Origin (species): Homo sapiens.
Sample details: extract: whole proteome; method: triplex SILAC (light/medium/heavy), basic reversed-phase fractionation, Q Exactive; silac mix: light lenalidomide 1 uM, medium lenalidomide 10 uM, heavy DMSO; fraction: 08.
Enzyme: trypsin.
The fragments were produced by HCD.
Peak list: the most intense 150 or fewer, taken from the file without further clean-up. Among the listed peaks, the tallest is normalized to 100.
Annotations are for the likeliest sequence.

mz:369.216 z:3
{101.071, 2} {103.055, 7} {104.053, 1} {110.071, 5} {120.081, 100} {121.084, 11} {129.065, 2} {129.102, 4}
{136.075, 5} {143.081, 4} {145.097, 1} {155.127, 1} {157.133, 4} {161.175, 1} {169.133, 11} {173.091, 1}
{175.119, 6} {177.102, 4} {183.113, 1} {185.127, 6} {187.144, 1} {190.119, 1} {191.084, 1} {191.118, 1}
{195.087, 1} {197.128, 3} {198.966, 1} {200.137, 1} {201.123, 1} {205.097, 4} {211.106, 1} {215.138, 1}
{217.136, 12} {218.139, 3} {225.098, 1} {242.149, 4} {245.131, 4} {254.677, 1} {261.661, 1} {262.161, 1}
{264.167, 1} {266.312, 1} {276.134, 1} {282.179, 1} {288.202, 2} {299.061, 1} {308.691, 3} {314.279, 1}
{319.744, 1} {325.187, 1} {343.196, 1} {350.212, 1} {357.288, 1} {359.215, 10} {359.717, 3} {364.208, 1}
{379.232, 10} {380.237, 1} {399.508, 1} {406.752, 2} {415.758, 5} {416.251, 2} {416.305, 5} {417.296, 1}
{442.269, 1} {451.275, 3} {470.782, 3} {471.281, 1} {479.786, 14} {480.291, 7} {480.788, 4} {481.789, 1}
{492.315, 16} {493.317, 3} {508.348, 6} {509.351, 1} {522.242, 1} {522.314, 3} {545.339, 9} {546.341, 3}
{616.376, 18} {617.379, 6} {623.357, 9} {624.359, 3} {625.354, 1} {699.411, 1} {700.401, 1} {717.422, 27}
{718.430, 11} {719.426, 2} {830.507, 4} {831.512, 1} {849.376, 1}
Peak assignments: 101.071 internal GA-CO, 120.081 imm F, 121.084 imm F+i, 129.065 internal GA, 145.097 internal TA-CO, 157.133 internal AL-CO, 173.091 internal TA, 175.119 y1, 177.102 a2, 185.127 internal AL, 187.144 internal LT-CO, 197.128 internal LT-H2O, 200.137 y3-NH3(2+), 205.097 b2, 215.138 internal LT, 242.149 internal GAL, 264.167 y4-H2O(2+), 276.134 b3, 288.202 y2, 308.691 y5(2+), 343.196 internal GALT, 350.212 y6-H2O(2+), 359.215 y6(2+), 359.717 y6(2+)+i, 406.752 y7-H2O(2+), 415.758 y7(2+), 442.269 y8-H2O(2+), 451.275 y8(2+), 470.782 y9-H2O(2+), 471.281 y9-H2O(2+)+i, 479.786 y9(2+), 480.291 y9(2+)+i, 545.339 y4, 546.341 y4+i, 616.376 y5, 617.379 y5+i, 699.411 y6-H2O, 700.401 y6-NH3, 717.422 y6, 718.430 y6+i, 830.507 y7, 831.512 y7+i
ID: FGALTAEKLR
Estimated confidence: confident
Mods: none; Chemical formula: C50H84N14O14; Theoretical neutral mass: 1104.6291 Da; Backbone bonds with an ion: 8 of 9; Source protein: Acyl-protein thioesterase 2 (LYPLA2, O95372); Residues: 183-192; Stretches of unproven order: E7-K8